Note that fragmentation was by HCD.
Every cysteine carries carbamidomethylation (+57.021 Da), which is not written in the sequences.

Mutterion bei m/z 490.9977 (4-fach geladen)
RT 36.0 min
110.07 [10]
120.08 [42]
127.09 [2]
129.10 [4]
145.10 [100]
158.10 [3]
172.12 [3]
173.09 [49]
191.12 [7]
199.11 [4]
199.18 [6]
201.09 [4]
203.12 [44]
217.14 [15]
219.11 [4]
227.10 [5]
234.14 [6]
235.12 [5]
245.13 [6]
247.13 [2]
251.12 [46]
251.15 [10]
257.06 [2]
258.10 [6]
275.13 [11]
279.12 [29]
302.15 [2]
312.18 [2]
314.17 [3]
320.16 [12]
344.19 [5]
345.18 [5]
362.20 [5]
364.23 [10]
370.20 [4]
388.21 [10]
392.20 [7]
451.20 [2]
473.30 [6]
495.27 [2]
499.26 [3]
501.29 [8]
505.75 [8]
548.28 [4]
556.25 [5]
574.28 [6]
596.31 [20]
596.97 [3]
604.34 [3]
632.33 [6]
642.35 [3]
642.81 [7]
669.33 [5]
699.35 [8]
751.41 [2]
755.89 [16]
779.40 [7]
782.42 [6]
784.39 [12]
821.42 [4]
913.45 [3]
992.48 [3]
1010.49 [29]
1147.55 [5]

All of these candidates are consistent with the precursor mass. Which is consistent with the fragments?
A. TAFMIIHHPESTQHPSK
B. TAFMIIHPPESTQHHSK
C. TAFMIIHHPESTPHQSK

Candidate C. Per candidate, the matched b and y ions number 16 for A, 11 for B and 18 for C.

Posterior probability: 99%
Ions assigned:
immonium H: 110.07
immonium F: 120.08
y1-H2O: 129.10
a2: 145.10
b2: 173.09
internal-AF-CO: 191.12
internal-TP: 199.11
internal-MI-CO: 217.14
internal-AF: 219.11
internal-PE: 227.10
y2: 234.14
internal-HP: 235.12
internal-MI: 245.13
internal-HH-CO: 247.13
internal-FM-CO: 251.12
internal-IH: 251.15
internal-HH: 275.13
internal-FM: 279.12
b3-H2O: 302.15
b3: 320.16
y3-H2O: 344.19
y3-NH3: 345.18
y3: 362.20
internal-IIH: 364.23
internal-IHH: 388.21
b4: 451.20
internal-MIIH: 495.27
y4: 499.26
internal-IIHH: 501.29
y9(2+): 505.75
y10(2+): 574.28
y5: 596.31
y15(3+): 596.97
y11(2+): 642.81
y12(2+): 699.35
y13(2+): 755.89
y7: 784.39
y14(2+): 821.42
y8: 913.45
y9-H2O: 992.48
y9: 1010.49
y10: 1147.55